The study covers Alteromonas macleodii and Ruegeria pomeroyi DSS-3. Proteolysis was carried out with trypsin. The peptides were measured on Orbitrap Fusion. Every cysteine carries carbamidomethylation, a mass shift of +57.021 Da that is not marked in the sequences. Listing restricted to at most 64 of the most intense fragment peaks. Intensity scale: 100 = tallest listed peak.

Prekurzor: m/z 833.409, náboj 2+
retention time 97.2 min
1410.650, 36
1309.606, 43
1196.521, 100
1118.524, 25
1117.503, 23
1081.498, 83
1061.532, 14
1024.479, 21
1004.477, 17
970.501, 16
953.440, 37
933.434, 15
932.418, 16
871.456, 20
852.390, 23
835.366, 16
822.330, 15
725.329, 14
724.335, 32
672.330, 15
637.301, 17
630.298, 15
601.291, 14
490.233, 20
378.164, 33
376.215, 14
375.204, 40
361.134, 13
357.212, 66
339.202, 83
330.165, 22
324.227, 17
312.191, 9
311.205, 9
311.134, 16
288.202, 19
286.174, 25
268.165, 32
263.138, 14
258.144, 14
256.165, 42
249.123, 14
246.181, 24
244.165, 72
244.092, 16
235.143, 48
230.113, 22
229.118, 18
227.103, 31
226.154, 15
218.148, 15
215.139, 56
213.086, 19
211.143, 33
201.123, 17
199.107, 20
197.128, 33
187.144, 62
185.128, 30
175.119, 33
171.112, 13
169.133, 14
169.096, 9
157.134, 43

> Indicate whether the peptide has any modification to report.
None.

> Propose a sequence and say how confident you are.
AAITLDGATQSFDMPK
Certainty: 0.99
Other possibilities: none found

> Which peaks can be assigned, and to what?
- 1196.521: y11
- 339.202: b4-18
- 1081.498: y10
- 244.165: y2
- 357.212: b4
- 187.144: internal IT-28
- 215.139: internal IT
- 157.134: internal AI-28
- 1309.606: y12
- 256.165: b3
- 375.204: y3
- 953.440: y8
- 1410.650: y13
- 197.128: internal IT-18
- 268.165: internal AIT-18
- 724.335: y6
- 185.128: internal AI
- 286.174: internal AIT
- 852.390: y7
- 230.113: internal TQ
- 330.165: internal TLD
- 1024.479: y9
- 490.233: y4
- 229.118: internal LD
- 201.123: internal LD-28
- 637.301: y5
- 835.366: y7-17
- 244.092: internal DGA
- 226.154: y2-18

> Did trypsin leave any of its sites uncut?
It has none.

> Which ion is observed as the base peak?
The m/z 1196.521 peak is y11, meaning the last 11 residues (DGATQSFDMPK), charge 1+.